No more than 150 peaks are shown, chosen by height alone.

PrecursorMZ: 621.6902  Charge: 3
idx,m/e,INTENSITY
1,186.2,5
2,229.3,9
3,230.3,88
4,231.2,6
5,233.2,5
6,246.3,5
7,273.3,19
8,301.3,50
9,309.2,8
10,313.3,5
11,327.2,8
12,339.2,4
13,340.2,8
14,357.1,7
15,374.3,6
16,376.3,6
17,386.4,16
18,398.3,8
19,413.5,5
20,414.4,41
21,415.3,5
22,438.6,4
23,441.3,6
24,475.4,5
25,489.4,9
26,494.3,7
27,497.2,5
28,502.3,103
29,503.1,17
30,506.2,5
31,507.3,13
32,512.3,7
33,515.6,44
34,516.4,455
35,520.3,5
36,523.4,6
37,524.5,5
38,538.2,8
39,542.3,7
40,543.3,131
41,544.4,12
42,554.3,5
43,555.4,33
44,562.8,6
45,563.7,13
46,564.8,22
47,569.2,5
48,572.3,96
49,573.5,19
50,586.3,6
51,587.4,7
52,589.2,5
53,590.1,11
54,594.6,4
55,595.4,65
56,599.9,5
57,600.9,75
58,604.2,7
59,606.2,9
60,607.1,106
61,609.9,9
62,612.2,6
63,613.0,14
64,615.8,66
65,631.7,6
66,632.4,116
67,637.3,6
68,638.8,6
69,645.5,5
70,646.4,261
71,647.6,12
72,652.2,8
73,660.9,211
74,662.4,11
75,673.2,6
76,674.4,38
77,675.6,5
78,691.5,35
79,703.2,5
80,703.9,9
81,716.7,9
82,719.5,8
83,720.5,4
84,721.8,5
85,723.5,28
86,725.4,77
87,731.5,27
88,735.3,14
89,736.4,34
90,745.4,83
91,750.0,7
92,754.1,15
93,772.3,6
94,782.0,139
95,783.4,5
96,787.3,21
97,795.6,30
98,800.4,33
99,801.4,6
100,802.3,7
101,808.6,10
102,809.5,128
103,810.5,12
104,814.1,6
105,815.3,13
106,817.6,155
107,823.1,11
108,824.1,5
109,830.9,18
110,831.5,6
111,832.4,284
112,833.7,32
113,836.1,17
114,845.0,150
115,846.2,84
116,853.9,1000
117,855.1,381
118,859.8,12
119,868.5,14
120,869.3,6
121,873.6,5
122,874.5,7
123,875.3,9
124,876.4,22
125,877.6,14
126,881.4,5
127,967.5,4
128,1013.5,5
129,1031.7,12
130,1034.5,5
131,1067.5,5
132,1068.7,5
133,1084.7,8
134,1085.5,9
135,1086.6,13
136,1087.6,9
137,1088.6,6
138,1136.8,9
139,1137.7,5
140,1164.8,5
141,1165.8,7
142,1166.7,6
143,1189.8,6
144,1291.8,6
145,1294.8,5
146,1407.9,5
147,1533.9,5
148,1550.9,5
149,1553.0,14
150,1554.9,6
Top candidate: [+229.1629]-ALEMK[+229.1629]PYPTQAR, 0.99
Theoretical neutral mass: 1862.0490 Da
Precursor mass error: -0.1 ppm
Bond coverage: 10 of 11
Stretches of unproven order: P8-T9
Fragment assignments: 572.3 -> y5; 832.4 -> y7; 595.4 -> y8^2+; 660.9 -> y9^2+; 725.4 -> y10^2+; 782.0 -> y11^2+; 301.3 -> b1; 414.4 -> b2; 543.3 -> b3; 674.4 -> b4; 516.4 -> b5^2+; 564.8 -> b6^2+; 745.4 -> b9^2+; 809.5 -> b10^2+; 845.0 -> b11^2+; 555.4 -> y5-NH3; 736.4 -> b9-H2O^2+; 800.4 -> b10-H2O^2+; 646.4 -> b7^2+ or a4; 615.8 -> p-H2O^3+; 415.3 -> b2 M+1; 544.4 -> b3 M+1; 573.5 -> y5 M+1

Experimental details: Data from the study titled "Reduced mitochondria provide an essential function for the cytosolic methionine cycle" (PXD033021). Derived from Paratrimastix pyriformis. Sample details: material: cells; tmt channels: differential centrifugation subcellular fractions (LOPIT). The digestion used trypsin. Spectra from Orbitrap Fusion, fragmentation method CID. Fragment m/z values are accurate only to about 0.5.